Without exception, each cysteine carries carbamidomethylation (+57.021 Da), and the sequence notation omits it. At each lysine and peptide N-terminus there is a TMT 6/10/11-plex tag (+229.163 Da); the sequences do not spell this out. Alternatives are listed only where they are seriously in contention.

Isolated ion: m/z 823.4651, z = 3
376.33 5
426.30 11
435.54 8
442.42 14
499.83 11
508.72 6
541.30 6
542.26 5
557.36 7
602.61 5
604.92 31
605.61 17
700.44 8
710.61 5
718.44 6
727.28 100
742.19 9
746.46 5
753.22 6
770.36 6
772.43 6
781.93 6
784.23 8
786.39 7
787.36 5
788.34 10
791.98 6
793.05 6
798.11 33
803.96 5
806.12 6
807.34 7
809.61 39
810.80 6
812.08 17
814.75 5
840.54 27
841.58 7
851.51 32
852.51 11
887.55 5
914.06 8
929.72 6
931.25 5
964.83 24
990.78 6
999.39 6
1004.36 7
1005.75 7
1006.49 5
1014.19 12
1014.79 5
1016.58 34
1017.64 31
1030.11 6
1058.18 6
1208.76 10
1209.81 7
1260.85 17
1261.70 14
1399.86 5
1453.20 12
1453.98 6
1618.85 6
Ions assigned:
ion	m/z
y_4	442.42
y_5 +V	541.30
y_8 +PNV	851.51
y_8++	426.30
y_11 +PFL	1208.76
y_11++	604.92
y_13 +PF	1453.20
y_13++	727.28
b_6	786.39
b_7 +T	887.55
b_8 +E	1016.58
b_10 +PF	1260.85
b_12++ +PF	753.22
b_13++ +L	809.61
b_17++	1014.19
y_9 or b_16++	964.83
y_8 M+1	852.51
y_11 M+1	1209.81
b_10 M+1	1261.70
Match: LSTPSATEPFPFLPNVVGPLR
Confidence in the match: 90%
Modifications: only the fixed ones; Molecular formula: C113[13C]4H183N26[15N]O31; Precursor mass error: +2.3 ppm; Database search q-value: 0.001; Taxon: Paratrimastix pyriformis; Measured neutral mass: 2467.373 Da; Residues whose order the peaks leave open: L1-A6, P9-F10, P11-F12, P14-V16, G18-R21

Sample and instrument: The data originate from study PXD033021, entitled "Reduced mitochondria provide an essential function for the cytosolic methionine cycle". The sample was taken from Paratrimastix pyriformis. Conditions of this sample: material: cells; tmt channels: differential centrifugation subcellular fractions (LOPIT). The proteins underwent trypsin digestion. These are CID spectra acquired on Orbitrap Fusion. Fragment m/z values are accurate only to about 0.5.